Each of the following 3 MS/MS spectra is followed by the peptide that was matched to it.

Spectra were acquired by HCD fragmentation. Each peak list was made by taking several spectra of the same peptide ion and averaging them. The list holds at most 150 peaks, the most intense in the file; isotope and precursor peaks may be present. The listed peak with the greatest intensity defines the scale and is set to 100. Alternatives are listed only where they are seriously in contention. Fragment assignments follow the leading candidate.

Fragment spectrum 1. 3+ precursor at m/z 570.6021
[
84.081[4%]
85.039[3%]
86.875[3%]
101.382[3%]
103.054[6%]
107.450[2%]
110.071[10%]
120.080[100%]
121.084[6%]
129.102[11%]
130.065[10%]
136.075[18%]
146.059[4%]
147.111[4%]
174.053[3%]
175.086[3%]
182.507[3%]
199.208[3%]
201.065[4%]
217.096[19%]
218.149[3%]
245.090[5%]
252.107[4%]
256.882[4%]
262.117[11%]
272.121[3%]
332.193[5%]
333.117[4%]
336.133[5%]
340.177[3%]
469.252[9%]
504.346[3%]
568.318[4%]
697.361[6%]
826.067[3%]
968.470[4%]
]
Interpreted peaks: 147.111 is y(1) | 218.149 is y(2) | 332.193 is y(3) | 262.117 is b(2) | 129.102 is y(1)-18 | 245.090 is b(2)-17 | 272.121 is internal-VDG | 84.081 is imm K-17 | 110.071 is imm H | 120.080 is imm F | 136.075 is imm Y | 121.084 is imm F isotope
Interpretation: FNW(ox)YVDGVEVH(ox)NAK
Assignment confidence: 0.90
Monoisotopic mass: 1708.7845 Da
Intensity explained: 61%

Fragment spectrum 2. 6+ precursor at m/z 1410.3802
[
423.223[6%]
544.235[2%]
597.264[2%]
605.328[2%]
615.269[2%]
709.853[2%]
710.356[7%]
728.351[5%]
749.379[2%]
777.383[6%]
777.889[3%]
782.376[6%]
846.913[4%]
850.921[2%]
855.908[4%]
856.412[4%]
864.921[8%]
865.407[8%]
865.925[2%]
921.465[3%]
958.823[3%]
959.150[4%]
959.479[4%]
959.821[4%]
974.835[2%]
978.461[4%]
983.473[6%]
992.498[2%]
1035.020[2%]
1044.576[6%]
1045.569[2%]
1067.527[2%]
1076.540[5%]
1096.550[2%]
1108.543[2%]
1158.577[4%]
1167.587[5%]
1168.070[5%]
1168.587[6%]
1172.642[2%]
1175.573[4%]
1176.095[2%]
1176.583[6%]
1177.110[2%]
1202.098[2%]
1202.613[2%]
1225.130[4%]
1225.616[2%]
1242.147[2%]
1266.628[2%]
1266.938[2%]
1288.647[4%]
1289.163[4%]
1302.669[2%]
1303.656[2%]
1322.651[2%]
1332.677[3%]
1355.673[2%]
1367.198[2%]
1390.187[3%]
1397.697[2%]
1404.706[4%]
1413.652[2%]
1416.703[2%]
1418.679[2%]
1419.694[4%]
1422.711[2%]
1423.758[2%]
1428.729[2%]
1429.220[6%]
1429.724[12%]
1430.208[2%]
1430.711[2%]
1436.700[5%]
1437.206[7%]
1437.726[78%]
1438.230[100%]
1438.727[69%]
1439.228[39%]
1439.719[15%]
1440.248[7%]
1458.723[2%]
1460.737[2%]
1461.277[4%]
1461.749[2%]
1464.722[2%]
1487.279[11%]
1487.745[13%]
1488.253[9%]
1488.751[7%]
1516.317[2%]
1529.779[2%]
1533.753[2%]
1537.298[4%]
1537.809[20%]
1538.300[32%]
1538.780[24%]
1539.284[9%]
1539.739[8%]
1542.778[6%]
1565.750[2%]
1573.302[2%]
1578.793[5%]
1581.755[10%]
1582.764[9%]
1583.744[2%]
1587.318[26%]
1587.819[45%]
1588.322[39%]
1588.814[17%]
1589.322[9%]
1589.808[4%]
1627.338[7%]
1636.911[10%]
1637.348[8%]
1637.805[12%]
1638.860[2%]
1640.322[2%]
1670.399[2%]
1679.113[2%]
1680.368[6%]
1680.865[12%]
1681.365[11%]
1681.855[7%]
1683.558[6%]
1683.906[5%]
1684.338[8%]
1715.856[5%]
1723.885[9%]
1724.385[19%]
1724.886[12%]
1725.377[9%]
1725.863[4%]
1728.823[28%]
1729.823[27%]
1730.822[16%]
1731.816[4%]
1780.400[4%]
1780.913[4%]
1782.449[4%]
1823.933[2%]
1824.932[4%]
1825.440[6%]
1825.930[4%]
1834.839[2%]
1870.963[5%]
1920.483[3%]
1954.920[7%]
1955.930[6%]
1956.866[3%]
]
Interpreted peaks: 1044.576 is y(9) | 1172.642 is y(10) | 1423.758 is y(12) | 1636.911 is y(14) | 1202.098 is y(21)^2+ | 1437.726 is y(26)^2+ | 958.823 is y(26)^3+ | 1487.279 is y(27)^2+ | 1537.809 is y(28)^2+ | 1587.318 is y(29)^2+ | 1680.368 is y(31)^2+ | 1723.885 is y(32)^2+ | 1780.400 is y(33)^2+ | 1823.933 is y(34)^2+ | 1175.573 is b(13) | 1303.656 is b(14) | 1418.679 is b(15) | 709.853 is b(15)^2+ | 1581.755 is b(16) | 1728.823 is b(17) | 864.921 is b(17)^2+ | 1954.920 is b(19) | 1176.095 is b(23)^2+ | 1533.753 is b(30)^2+ | 1824.932 is b(36)^2+ | 1428.729 is y(26)-18^2+ | 1429.220 is y(26)-17^2+ | 1578.793 is y(29)-17^2+ | 544.235 is b(7)-18 | 615.269 is b(8)-18 | 728.351 is b(9)-18 | 782.376 is b(16)-18^2+ | 855.908 is b(17)-18^2+ | 1067.527 is b(21)-17^2+ | 1167.587 is b(23)-17^2+ | 1404.706 is b(27)-17^2+ | 423.223 is internal-PEPV | 856.412 is b(17)-18^2+ isotope | 959.150 is y(26)^3+ isotope | 959.479 is y(26)^3+ 2nd isotope | 959.821 is y(26)^3+ 3rd isotope | 1045.569 is y(9) isotope | 1168.070 is b(23)-17^2+ isotope | 1168.587 is b(23)-17^2+ 2nd isotope | 1202.613 is y(21)^2+ isotope | 1429.724 is y(26)-17^2+ isotope | 1430.208 is y(26)-17^2+ 2nd isotope | 1430.711 is y(26)-17^2+ 3rd isotope | 1438.230 is y(26)^2+ isotope | 1438.727 is y(26)^2+ 2nd isotope | 1439.228 is y(26)^2+ 3rd isotope | 1538.300 is y(28)^2+ isotope | 1538.780 is y(28)^2+ 2nd isotope | 1539.284 is y(28)^2+ 3rd isotope | 1582.764 is b(16) isotope | 1583.744 is b(16) 2nd isotope | 1587.819 is y(29)^2+ isotope | 1588.322 is y(29)^2+ 2nd isotope | 1588.814 is y(29)^2+ 3rd isotope | 1680.865 is y(31)^2+ isotope | 1681.365 is y(31)^2+ 2nd isotope | 1681.855 is y(31)^2+ 3rd isotope | 1724.385 is y(32)^2+ isotope | 1724.886 is y(32)^2+ 2nd isotope | 1725.377 is y(32)^2+ 3rd isotope | 1729.823 is b(17) isotope | 1730.822 is b(17) 2nd isotope | 1731.816 is b(17) 3rd isotope | 1780.913 is y(33)^2+ isotope | 1825.440 is b(36)^2+ isotope | 1825.930 is b(36)^2+ 2nd isotope | 1955.930 is b(19) isotope
Interpretation: STSGGTAALGC(cam)LVKDYFPEPVTVSWNSGALTSGVHTFPAVLQSSGLYSLSSVVTVPSSSLGTQTYICNVNHKPSNTKVDKR
Assignment confidence: 0.90
Monoisotopic mass: 8456.2373 Da
Intensity explained: 73%

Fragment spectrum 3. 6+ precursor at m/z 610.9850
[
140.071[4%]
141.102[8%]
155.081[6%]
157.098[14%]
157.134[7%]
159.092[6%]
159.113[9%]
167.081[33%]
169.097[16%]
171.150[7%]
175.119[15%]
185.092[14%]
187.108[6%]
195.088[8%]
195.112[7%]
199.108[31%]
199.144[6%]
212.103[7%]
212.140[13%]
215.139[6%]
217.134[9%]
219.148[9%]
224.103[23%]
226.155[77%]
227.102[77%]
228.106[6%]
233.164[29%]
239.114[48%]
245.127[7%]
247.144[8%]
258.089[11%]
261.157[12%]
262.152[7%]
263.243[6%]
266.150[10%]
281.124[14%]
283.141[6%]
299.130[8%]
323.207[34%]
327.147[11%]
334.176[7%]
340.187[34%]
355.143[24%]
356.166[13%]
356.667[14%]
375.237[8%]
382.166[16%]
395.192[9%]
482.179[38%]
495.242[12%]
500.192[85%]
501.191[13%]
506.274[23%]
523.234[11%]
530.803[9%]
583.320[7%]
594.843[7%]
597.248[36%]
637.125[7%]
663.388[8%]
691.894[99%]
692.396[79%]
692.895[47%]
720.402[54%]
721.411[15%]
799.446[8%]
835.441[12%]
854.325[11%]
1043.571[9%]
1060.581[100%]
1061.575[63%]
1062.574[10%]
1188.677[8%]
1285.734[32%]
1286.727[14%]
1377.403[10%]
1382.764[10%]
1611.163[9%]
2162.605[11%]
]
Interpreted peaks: 175.119 is y(1) | 262.152 is y(2) | 375.237 is y(3) | 506.274 is y(4) | 720.402 is y(6) | 835.441 is y(7) | 1060.581 is y(9) | 530.803 is y(9)^2+ | 1188.677 is y(10) | 594.843 is y(10)^2+ | 1285.734 is y(11) | 1382.764 is y(12) | 691.894 is y(12)^2+ | 239.114 is b(2) | 500.192 is b(4) | 597.248 is b(5) | 299.130 is b(5)^2+ | 854.325 is b(7) | 245.127 is y(2)-17 | 1043.571 is y(9)-17 | 482.179 is b(4)-18 | 141.102 is internal-PA-28 | 155.081 is internal-GP | 157.098 is internal-PS-28 | 159.113 is internal-SV-28 | 167.081 is internal-PS-18 | 169.097 is internal-PA | 185.092 is internal-PS | 187.108 is internal-SV | 195.112 is internal-PP | 199.108 is internal-PE-28 | 212.103 is internal-GGP | 215.139 is internal-TL | 219.148 is internal-VF-28 | 226.155 is internal-PK | 227.102 is internal-PE | 233.164 is internal-FL-28 | 247.144 is internal-VF | 258.089 is internal-C(cam)P | 261.157 is internal-FL | 266.150 is internal-PAP | 323.207 is internal-PPK | 334.176 is internal-SVF | 340.187 is internal-PEL | 355.143 is internal-C(cam)PP | 395.192 is internal-PAPE | 523.234 is internal-PPC(cam)PA | 663.388 is internal-PPKPKD | 228.106 is internal-PE isotope | 501.191 is b(4) isotope | 692.396 is y(12)^2+ isotope | 692.895 is y(12)^2+ 2nd isotope | 721.411 is y(6) isotope | 1061.575 is y(9) isotope | 1062.574 is y(9) 2nd isotope | 1286.727 is y(11) isotope
Interpretation: THTC(cam)PPC(cam)PAPELLGGPSVFLFPPKPKDTLMISR
Assignment confidence: 0.90
Monoisotopic mass: 3659.8666 Da
Intensity explained: 86%